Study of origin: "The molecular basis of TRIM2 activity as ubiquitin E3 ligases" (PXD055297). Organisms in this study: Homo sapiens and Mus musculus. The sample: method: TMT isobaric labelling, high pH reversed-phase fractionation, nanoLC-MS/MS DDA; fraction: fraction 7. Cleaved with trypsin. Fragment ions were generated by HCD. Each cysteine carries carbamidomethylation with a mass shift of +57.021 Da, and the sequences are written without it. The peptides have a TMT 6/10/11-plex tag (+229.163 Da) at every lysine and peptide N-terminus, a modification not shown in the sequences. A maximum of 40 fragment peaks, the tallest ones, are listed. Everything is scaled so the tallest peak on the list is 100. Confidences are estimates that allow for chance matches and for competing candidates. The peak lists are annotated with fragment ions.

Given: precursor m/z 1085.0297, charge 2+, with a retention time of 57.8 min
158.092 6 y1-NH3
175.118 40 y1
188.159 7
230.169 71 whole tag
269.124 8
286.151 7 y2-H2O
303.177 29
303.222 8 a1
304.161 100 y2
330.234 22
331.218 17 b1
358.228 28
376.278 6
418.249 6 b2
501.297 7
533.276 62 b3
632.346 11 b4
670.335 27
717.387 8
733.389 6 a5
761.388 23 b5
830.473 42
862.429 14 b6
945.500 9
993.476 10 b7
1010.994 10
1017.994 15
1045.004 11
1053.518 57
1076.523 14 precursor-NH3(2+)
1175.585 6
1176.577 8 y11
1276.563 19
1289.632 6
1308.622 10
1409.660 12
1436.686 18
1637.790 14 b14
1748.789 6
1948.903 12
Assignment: TSDVETMSSQSALALDER
Confidence in the match: confident
Alternative assignments: none in contention
Modified residues: only the fixed ones
Chemical formula: C85[13C]4H150N23[15N]O36S
Bond coverage: 10 of 17
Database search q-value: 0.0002
Species: Mus musculus
Neutral mass: 2168.045 Da